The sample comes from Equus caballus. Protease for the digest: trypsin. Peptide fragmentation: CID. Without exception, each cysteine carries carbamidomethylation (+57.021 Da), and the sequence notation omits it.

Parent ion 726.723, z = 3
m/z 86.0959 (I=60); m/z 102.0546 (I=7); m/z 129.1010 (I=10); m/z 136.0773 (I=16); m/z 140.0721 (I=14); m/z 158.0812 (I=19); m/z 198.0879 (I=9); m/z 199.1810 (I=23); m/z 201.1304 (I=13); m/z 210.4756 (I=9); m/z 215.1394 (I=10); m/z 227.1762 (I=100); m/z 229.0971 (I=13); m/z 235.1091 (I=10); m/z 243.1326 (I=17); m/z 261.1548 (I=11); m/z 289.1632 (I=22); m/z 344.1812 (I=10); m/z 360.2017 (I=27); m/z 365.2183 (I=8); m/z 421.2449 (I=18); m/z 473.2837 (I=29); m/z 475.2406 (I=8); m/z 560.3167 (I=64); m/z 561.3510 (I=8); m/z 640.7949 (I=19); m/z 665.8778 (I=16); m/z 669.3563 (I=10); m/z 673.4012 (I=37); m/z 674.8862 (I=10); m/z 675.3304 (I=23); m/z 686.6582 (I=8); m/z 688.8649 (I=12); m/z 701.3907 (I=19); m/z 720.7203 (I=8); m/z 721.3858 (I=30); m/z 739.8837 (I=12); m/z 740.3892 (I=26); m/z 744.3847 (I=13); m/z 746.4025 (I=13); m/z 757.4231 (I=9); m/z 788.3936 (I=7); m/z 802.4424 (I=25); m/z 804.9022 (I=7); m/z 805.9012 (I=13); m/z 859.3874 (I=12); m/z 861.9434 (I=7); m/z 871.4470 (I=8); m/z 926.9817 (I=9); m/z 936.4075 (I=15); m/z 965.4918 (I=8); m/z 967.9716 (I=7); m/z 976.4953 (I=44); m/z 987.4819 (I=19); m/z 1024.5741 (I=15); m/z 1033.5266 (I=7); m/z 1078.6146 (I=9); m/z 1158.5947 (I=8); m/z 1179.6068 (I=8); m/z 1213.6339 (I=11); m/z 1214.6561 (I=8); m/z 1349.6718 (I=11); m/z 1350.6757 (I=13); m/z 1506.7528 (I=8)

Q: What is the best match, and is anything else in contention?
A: LLTELMKPTDAYELSIANR
P(correct): 99%

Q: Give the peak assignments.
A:
86.0959  Imm-L/I
102.0546  Imm-E
136.0773  Imm-Y
199.1810  a2
215.1394  internal LT
227.1762  b2
235.1091  internal AY
243.1326  internal EL
289.1632  y2
344.1812  internal LTE
360.2017  y3
473.2837  y4
560.3167  y5
673.4012  y6
675.3304  y12++
688.8649  b12++
701.3907  b6
720.7203  prec-H2O+++
744.3847  b13-H2O++
802.4424  y7
804.9022  y14++
967.9716  y17-NH3++
976.4953  y17++
1349.6718  y12
1350.6757  y12 M+1

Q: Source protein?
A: Serpin domain-containing protein (LOC100051301, A0A5F5PZN6), residues 88 to 106.

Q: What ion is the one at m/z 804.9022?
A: The identity of the m/z 804.9022 peak is y14++: the last 14 residues (MKPTDAYELSIANR), charge 2+.

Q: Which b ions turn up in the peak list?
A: b2, b6 and b12.